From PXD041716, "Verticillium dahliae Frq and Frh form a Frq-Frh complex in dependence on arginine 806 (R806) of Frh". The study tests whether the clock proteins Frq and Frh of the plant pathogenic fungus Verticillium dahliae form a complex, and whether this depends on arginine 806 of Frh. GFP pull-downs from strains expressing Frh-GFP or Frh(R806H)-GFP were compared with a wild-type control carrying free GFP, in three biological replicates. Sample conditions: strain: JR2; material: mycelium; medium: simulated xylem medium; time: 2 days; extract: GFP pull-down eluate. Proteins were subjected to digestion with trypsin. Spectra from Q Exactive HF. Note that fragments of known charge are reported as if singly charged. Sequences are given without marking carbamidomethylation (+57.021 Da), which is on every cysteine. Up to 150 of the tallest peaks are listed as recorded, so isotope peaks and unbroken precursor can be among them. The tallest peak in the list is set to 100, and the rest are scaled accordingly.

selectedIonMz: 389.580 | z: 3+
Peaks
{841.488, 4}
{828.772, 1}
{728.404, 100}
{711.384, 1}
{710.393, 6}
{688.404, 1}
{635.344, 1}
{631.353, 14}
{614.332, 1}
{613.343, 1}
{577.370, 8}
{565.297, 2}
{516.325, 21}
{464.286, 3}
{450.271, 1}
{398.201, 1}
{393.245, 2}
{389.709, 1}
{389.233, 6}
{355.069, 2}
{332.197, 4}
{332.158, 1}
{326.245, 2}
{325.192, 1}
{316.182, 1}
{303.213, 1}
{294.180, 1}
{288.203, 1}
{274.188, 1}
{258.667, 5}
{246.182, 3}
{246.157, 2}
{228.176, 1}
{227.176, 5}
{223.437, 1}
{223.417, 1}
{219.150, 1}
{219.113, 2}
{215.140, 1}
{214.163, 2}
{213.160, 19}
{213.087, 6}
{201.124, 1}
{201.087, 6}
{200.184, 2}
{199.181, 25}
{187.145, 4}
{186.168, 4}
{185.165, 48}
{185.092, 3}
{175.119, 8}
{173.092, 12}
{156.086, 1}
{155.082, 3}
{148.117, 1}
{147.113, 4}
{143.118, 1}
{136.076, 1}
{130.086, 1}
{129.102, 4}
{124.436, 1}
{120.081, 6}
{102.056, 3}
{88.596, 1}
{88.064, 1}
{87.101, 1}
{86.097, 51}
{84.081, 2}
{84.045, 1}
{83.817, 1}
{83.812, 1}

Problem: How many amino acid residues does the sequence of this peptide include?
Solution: It has 11 residues.

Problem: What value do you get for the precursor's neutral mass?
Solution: In daltons, 1165.718, from (m/z − 1.00728) × 3.

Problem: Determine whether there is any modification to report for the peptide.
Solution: Nope.

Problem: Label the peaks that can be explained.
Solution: 728.404 (y7), 86.097 (L/I immonium), 185.165 (a2), 199.181 (internal-II-CO), 516.325 (y5), 213.160 (b2), 631.353 (y6), 175.119 (y1), 710.393 (y7-H2O), 213.087 (internal-PD), 258.667 (y5(2+)), 227.176 (internal-II), 186.168 (a2 isotope), 841.488 (y8), 185.092 (internal-PD-CO), 214.163 (b2 isotope), 200.184 (internal-II-CO isotope), 84.081 (K-NH3 immonium), 326.245 (b3), 87.101 (L/I immonium isotope), 613.343 (y6-H2O), 614.332 (y6-NH3), 316.182 (y6(2+)), 711.384 (y7-NH3), 303.213 (y2), 88.064 (y1(2+))

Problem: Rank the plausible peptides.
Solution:
#1 LVIIPDGGVKR - 99%

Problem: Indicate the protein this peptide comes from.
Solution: allantoicase (VDGE_03910, A0A444S0W1), residues 344 to 354; it is shared, with other genes numbering 1.

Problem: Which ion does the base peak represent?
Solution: m/z 728.404 represents y7, namely the last 7 residues (PDGGVKR), charge 1+.